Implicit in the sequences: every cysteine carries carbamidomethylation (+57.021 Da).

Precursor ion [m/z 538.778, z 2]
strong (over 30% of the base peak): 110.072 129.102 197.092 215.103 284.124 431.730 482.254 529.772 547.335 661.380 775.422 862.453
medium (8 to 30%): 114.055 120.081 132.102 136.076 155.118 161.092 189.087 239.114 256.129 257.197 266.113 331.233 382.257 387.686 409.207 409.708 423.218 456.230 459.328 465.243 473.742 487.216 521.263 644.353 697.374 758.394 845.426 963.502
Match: [+42.0106]-ATSNNPRKF, 99%
PTMs: acetylation on the N-terminus; Theoretical neutral mass: 1075.5411 Da; Explained intensity: 62%; Backbone bonds with an ion: 5 of 8; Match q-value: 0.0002
Assigned peaks: 114.055 is b1, 120.081 is imm F, 161.092 is int. TS-28, 189.087 is int. TS, 197.092 is b2-18, 215.103 is b2, 284.124 is b3-18, 382.257 is int. PRK, 423.218 is y7-17(2+), 431.730 is y7(2+), 473.742 is y8-17(2+), 482.254 is y8(2+), 529.772 is p-18(2+), 547.335 is y4, 644.353 is y5-17, 661.380 is y5, 758.394 is y6-17, 775.422 is y6, 845.426 is y7-17, 862.453 is y7, 963.502 is y8

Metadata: Sample source (organism): Homo sapiens. The sample: material: prefrontal cortex, sarkosyl-insoluble filament extract; clinical group: FTLD-TDP type C; extract: sarkosyl-insoluble, chymotrypsin digest; fraction: 2. Protease used: chymotrypsin. MS/MS on Q Exactive Plus, fragmentation by HCD.